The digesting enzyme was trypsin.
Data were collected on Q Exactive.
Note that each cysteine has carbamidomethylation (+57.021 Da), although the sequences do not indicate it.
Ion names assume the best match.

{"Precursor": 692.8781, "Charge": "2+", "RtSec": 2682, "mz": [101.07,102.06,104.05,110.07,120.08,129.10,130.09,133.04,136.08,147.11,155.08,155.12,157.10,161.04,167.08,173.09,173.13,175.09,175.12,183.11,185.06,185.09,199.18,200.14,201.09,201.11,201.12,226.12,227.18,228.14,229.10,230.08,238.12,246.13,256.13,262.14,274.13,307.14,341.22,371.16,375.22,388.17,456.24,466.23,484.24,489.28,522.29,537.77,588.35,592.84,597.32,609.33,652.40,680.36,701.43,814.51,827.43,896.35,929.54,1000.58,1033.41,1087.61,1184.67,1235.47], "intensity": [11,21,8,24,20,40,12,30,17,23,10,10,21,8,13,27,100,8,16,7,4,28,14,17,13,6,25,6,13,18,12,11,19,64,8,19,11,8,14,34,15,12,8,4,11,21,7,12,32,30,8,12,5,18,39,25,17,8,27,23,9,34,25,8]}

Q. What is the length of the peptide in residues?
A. Its length is 13 residues.

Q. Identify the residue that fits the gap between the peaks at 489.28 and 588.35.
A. For a gap of 99.07, the match is valine (V), with residue mass 99.07.

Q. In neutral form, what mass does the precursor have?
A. Result 1383.742 Da; calc: (m/z − 1.00728) × 2.

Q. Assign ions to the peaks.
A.
* 701.43 = y6
* 1087.61 = y10
* 371.16 = internal PSAD
* 588.35 = y5
* 592.84 = y11^2
* 929.54 = y8
* 173.09 = a2
* 814.51 = y7
* 1184.67 = y11
* 1000.58 = y9
* 489.28 = y4
* 102.06 = immonium E
* 238.12 = internal PSA-18
* 175.12 = y1
* 201.09 = b2
* 597.32 = internal PSADLL
* 256.13 = internal PSA

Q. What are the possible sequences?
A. AEPSADLLVNLSR
P(correct): 99%
Alternative assignments: none found

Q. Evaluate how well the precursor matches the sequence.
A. With a calculated m/z of 692.8752, the error comes to +4.2 ppm.

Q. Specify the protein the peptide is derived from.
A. Single Ig IL-1-related receptor (Sigirr, Q9JLZ8), residues 207 to 219.

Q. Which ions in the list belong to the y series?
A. y1, y4, y5, y6, y7, y8, y9, y10 and y11.

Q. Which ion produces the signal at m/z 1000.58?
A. The signal at m/z 1000.58 is annotated y9: the last 9 residues (ADLLVNLSR), charge 1+.